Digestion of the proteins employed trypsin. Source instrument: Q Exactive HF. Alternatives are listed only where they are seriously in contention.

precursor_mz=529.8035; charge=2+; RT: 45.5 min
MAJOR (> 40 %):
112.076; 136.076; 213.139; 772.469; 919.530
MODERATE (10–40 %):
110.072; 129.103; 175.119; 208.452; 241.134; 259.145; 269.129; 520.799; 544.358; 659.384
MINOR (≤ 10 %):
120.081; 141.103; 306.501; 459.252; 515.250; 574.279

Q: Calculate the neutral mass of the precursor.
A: Subtract 1.00728 from the m/z and multiply the result by 2: 1057.592 Da.

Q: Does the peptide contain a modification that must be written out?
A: Yes, the peptide carries acetylation on the N-terminus.

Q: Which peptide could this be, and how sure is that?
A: [+42.0106]-PFLDIQKR
Conf.: high, 99%
Alternatives: none found

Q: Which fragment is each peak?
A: 112.076 is a1; 772.469 is y6; 919.530 is y7; 544.358 is y4; 520.799 is parent-H2O(2+); 175.119 is y1; 659.384 is y5; 259.145 is a2; 269.129 is b2-H2O; 120.081 is F immonium; 515.250 is b4

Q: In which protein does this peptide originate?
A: NADH dehydrogenase [ubiquinone] iron-sulfur protein 5 (NDUFS5, O43920), residues 2 to 9.

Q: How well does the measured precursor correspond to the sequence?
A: Calculated m/z 529.8033 implies an error of +0.4 ppm.

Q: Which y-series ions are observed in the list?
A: y1, y4, y5, y6 and y7.

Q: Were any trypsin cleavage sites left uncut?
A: 1, located after K7.